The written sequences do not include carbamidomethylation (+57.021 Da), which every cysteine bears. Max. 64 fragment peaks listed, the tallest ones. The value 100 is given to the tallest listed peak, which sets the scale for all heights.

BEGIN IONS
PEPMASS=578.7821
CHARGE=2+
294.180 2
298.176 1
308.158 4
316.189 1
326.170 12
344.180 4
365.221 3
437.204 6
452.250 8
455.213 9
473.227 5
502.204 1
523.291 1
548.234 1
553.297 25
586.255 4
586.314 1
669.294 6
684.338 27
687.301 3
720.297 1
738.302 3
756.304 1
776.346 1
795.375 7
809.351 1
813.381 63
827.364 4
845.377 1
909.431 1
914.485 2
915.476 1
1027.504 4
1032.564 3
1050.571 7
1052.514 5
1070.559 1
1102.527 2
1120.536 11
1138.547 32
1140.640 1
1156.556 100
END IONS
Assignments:
y2	294.180
y3	365.221
y4	452.250
y5	553.297
y6	684.338
y7	813.381
y8	1027.504
b2	344.180
b3	473.227
y7-H2O	795.375
b2-H2O	326.170
b3-H2O	455.213
b4-H2O	586.255
b5-H2O	687.301
b7-H2O	845.377
a2	316.189
precursor	1156.556
Ranking: {"EK(hib)EMTSAFK": 0.90}
Modifications: hydroxyisobutyrylation on K2 | Calculated mass: 1155.5482 Da | Cleavages seen: 7 of 8 | From protein: Methylcrotonoyl-CoA carboxylase subunit alpha, mitochondrial (Mccc1, Q99MR8) | Species: Mus musculus | Order not shown by the fragments: F8-K9

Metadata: Source species: Mus musculus. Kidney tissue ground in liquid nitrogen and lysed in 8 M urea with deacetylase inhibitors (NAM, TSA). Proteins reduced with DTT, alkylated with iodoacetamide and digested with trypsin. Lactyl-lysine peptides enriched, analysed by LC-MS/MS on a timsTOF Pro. Conditions of this sample: material: kidney. Proteins were proteolysed with trypsin. MS instrument: timsTOF Pro. These are deconvoluted peaks, so an ion of higher charge, the precursor included, can appear at its 1+ m/z.